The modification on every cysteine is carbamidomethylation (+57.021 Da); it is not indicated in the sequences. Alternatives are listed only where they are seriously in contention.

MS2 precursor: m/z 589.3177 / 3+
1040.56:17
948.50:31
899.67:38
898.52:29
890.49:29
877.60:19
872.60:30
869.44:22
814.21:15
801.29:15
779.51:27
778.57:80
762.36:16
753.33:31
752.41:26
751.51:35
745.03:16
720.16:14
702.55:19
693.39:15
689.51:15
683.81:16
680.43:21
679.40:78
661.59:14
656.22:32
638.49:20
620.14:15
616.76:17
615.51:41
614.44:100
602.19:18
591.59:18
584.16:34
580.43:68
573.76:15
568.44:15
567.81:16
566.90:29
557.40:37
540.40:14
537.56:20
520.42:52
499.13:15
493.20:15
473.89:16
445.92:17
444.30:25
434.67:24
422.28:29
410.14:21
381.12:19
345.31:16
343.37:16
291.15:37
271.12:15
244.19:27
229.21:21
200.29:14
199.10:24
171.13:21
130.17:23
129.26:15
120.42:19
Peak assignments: {"345.31": "y3+", "381.12": "b3+", "434.67": "b8++", "444.30": "y4+", "520.42": "b10++", "540.40": "y5-NH3+", "557.40": "y5+", "614.44": "y6+", "615.51": "y6+ M+1", "656.22": "b6+", "693.39": "y14++", "702.55": "b14-H2O++", "898.52": "y9+"}
First choice: [Carbamyl]-EHAMGSIVNGLGLVGLR
Conf.: doubtful

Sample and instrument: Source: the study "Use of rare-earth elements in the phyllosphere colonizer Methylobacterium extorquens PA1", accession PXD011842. Source organism: Methylorubrum extorquens PA1. Sample details: strain: PA1; material: bacterial cells. Enzyme: trypsin. The instrument was Orbitrap Fusion, and the fragmentation method was HCD. Fragment tolerance: 0.5 m/z.